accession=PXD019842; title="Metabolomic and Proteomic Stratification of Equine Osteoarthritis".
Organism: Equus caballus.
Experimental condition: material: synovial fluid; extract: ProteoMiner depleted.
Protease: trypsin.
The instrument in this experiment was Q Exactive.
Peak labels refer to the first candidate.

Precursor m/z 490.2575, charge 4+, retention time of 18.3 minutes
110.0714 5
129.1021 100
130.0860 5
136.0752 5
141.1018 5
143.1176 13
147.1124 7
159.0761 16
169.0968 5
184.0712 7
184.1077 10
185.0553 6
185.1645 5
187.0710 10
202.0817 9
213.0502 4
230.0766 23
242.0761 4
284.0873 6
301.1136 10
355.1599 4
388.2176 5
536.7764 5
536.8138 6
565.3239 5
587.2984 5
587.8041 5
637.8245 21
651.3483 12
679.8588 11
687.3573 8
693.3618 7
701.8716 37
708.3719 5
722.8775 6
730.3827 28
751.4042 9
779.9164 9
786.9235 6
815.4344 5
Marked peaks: y1 +K at 147.11, y9^2 at 536.81, y11^2 +ND at 651.35, y12^2 +T at 701.87, y13^2 +V at 751.40, y14^2 +A at 786.92, y1-17 at 130.09, y12-17^2 at 693.36, a1 at 129.10, internal DA-28 at 159.08, internal DA at 187.07, internal ND-28 at 202.08, internal ND at 230.08, internal NDA at 301.11
Top hit: [Carbamidomethyl]-VNDAVTNDRVQTTRPSK
Confidence in the match: 30%
Other possibilities: none of these, 70%
Observed mass: 1957.001 Da